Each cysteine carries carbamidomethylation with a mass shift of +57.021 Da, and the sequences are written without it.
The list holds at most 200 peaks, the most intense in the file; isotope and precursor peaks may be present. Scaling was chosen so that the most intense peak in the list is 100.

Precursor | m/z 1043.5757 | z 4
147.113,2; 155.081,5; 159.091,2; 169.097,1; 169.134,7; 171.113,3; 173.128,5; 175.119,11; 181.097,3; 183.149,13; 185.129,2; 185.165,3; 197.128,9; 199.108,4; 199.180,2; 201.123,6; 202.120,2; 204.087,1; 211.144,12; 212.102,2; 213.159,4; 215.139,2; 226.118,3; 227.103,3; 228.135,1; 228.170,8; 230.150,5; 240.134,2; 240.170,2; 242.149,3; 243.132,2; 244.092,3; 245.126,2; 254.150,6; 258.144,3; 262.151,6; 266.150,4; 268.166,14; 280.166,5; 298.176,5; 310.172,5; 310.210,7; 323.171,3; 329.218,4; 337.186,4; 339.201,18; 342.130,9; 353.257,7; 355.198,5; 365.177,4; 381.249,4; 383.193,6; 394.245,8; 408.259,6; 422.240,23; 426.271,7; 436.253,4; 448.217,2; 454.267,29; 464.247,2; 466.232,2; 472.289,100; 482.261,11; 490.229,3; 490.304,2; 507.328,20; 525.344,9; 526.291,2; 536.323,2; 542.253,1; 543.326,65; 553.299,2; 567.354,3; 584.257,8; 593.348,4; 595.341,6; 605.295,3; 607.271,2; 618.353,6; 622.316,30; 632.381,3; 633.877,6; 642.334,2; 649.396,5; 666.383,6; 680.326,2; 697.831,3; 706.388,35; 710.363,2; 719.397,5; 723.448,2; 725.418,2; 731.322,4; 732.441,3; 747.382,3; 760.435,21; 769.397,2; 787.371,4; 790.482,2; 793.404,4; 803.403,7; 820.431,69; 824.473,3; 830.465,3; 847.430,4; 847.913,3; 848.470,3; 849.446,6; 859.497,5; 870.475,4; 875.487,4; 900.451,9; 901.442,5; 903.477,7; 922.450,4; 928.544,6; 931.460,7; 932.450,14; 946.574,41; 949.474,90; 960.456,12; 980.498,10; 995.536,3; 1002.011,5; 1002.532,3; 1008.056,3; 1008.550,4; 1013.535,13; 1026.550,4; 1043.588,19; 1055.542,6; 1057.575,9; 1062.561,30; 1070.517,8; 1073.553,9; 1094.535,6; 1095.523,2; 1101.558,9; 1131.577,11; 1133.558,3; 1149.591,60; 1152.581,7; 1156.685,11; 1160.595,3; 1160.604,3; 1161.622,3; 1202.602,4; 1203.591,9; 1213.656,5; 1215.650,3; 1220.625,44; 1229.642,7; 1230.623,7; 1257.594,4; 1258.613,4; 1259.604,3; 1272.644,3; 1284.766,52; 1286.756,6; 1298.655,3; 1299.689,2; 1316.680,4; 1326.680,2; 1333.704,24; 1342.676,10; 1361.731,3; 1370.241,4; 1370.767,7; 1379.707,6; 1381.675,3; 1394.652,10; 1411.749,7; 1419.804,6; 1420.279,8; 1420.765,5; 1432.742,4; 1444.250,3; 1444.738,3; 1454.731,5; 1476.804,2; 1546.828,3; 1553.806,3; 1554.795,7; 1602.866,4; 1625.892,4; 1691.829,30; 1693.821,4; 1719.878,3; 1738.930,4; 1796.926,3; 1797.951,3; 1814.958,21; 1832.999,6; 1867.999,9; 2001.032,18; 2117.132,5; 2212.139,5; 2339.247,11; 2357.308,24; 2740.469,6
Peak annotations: 175.119 y1 | 262.151 y2 | 472.289 y4 | 543.326 y5 | 706.388 y6 | 820.431 y7 | 949.474 y8 | 1062.561 y9 | 1149.591 y10 | 1220.625 y11 | 1333.704 y12 | 1602.866 y15 | 1814.958 y17 | 1444.250 y26 2+ | 228.170 b2 | 329.218 b3 | 426.271 b4 | 525.344 b5 | 790.482 b8 | 946.574 b10 | 1284.766 b13 | 1625.892 b16 | 1867.999 b18 | 1008.056 b19 2+ | 2357.308 b22 | 1370.241 b26 2+ | 245.126 y2-NH3 | 228.135 y4-NH3 2+ | 526.291 y5-NH3 | 803.403 y7-NH3 | 931.460 y8-H2O | 932.450 y8-NH3 | 466.232 y8-H2O 2+ | 1131.577 y10-H2O | 1202.602 y11-H2O | 1203.591 y11-NH3 | 1316.680 y12-NH3 | 1797.951 y17-NH3 | 211.144 b2-NH3 | 408.259 b4-H2O | 507.328 b5-H2O | 633.877 b13-H2O 2+ | 1361.731 b26-NH3 2+ | 169.097 int PA | 169.134 int PV-CO | 171.113 int GL | 173.128 int SL-CO | 181.097 int TP-H2O | 185.129 int IA | 185.165 int LV-CO | 197.128 int PV | 199.108 int TP | 201.123 int SL | 213.159 int LV | 215.139 int LE-CO | 226.118 int QP | 227.103 int PE | 230.150 int KT | 242.149 int LQ | 243.132 int LE | 244.092 int EN | 254.150 int GVP | 266.150 int PPA | 280.166 int TPV-H2O | 298.176 int TPV | 310.210 int VPL | 323.171 int PPAG | 339.201 int PLQ | 342.130 int PED | 383.193 int LPN[Deamidated]G | 422.240 int PPAGV | 436.253 int PLQP | 454.267 int KLPN[Deamidated] | 482.261 int PN[Deamidated]GLV | 490.304 int FTKL | 584.257 int PEDLE | 595.341 int PN[Deamidated]GLVI | 680.326 int PLQPED | 731.322 int PEDLEF | 1008.550 b19 2+ 13C | 1444.738 y26 2+ 13C
Sequence: VKTPVPPAGVPLQPEDLEFTKLPN[Deamidated]GLVIASLENYAPLSR
ID confidence: highly likely, 90%
PTMs: deamidation on N24 | Molecular formula: C192H308N46O57 | Monoisotopic mass: 4170.2616 Da | Precursor mass error: +2.9 ppm | Intensity explained: 62% | Backbone bonds with an ion: 24 of 38 | Observed mass: 4170.274 Da | Residues whose order the peaks leave open: V1-K2, P6-A8, G9-V10, P11-Q13, P14-D16, L17-E18, T20-L22, P23-N24, G25-L26, P36-L37

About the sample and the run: organism=Cricetulus griseus. Experimental condition: strain: CHO cells; material: cells; extract: membrane fraction. Digestion enzyme: trypsin. The instrument used was Q Exactive HF. Fragment peaks have been charge-reduced to 1+ wherever their charge could be determined.